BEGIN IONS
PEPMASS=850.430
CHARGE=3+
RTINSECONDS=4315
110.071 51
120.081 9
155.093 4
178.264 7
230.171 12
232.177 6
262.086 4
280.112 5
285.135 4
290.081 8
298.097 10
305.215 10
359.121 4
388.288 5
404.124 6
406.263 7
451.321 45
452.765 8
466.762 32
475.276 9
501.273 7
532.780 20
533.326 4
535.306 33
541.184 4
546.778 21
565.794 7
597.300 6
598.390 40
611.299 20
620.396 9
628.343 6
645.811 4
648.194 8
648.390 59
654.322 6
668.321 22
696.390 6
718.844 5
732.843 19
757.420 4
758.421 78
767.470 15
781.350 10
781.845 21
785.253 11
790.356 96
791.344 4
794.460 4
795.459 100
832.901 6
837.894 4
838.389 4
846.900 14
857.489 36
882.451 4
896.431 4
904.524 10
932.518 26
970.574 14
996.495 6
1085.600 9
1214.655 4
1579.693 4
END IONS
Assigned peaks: 110.071 = H immonium | 120.081 = F immonium | 262.086 = internal C(cam)E-CO | 285.135 = internal FH | 290.081 = internal C(cam)E | 298.097 = internal HC(cam) | 305.215 = cleaved tag | 359.121 = internal NED | 404.124 = internal C(cam)EN | 406.263 = b1+ | 451.321 = y1+ | 466.762 = b5++ | 535.306 = b2+ | 541.184 = internal HC(cam)EN | 546.778 = b6++ | 598.390 = y2+ | 611.299 = b7++ | 620.396 = a3+ | 648.390 = b3+ | 668.321 = b8++ | 732.843 = b9++ | 758.421 = y3+ | 781.350 = b10-H2O++ | 781.845 = b10-NH3++ | 790.356 = b10++ | 795.459 = b4+ | 837.894 = b11-H2O++ | 838.389 = b11-NH3++ | 846.900 = b11++ | 857.489 = y4+ | 896.431 = b12++ | 904.524 = a5+ | 932.518 = b5+ | 970.574 = y5+ | 1085.600 = y6+ | 1579.693 = b10+
Match: (tmtpro)-TELFHC(cam)ENEDLVC(cam)FK(tmtpro) (0.99)
PTMs: a TMTpro tag on the N-terminus, carbamidomethylation on C6, carbamidomethylation on C13 and a TMTpro tag on K15
Calculated mass: 2548.2587 Da
Matched intensity: 81%
Backbone bonds with an ion: 14 of 14
Protein match: Adenosine 5'-monophosphoramidase HINT3 (Hint3, Q9CPS6)
Protein positions: 44-58
Protein's organism: Mus musculus
Precursor neutral mass: 2548.268 Da
Order not shown by the fragments: none

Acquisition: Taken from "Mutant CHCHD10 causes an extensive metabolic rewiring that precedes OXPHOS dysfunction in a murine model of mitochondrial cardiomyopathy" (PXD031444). organism=Mus musculus. Recorded for this sample: material: heart. The protease here was trypsin. Fragmentation: HCD; instrument: Orbitrap Fusion Lumos.